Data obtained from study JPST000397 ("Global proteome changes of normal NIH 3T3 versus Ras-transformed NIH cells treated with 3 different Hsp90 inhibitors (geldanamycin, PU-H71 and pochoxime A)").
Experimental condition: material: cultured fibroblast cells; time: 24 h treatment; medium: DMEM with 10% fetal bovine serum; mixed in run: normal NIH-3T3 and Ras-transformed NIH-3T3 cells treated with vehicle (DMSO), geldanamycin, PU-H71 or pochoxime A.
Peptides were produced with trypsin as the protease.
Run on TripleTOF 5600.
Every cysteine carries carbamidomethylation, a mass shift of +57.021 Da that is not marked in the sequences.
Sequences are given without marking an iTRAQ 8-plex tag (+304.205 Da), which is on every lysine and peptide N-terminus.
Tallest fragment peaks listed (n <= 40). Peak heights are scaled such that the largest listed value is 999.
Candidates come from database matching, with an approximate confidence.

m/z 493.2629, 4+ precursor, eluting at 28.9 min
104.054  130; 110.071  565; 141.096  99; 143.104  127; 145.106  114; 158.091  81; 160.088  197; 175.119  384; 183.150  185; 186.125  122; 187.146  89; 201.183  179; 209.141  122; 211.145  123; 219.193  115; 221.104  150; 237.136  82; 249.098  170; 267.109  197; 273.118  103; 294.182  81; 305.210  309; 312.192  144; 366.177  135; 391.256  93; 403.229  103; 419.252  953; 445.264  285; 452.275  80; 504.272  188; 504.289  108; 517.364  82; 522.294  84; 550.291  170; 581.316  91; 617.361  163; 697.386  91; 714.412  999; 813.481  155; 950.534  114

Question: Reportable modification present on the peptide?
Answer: No modification to report.

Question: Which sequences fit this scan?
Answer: NMQNVEHVPLTLDR (confidence 99%)

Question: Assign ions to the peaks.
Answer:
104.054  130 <M immonium>; 110.071  565 <H immonium>; 141.096  99 <n/a>; 143.104  127 <n/a>; 145.106  114 <n/a>; 158.091  81 <y1-NH3>; 160.088  197 <n/a>; 175.119  384 <y1>; 183.150  185 <int. PL-CO>; 186.125  122 <n/a>; 187.146  89 <n/a>; 201.183  179 <n/a>; 209.141  122 <n/a>; 211.145  123 <int. PL>; 219.193  115 <n/a>; 221.104  150 <n/a>; 237.136  82 <n/a>; 249.098  170 <int. EH-H2O>; 267.109  197 <int. EH>; 273.118  103 <y2-NH3>; 294.182  81 <int. PLT-H2O>; 305.210  309 <whole tag>; 312.192  144 <int. PLT>; 366.177  135 <int. VEH>; 391.256  93 <a1>; 403.229  103 <y3>; 419.252  953 <b1>; 445.264  285 <n/a>; 452.275  80 <n/a>; 504.272  188 <y4>; 504.289  108 <n/a>; 517.364  82 <n/a>; 522.294  84 <a2>; 550.291  170 <b2>; 581.316  91 <y10-NH3 2+>; 617.361  163 <y5>; 697.386  91 <y6-NH3>; 714.412  999 <y6>; 813.481  155 <y7>; 950.534  114 <y8>

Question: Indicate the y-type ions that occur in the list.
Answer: y1, y3, y4, y5, y6, y7 and y8.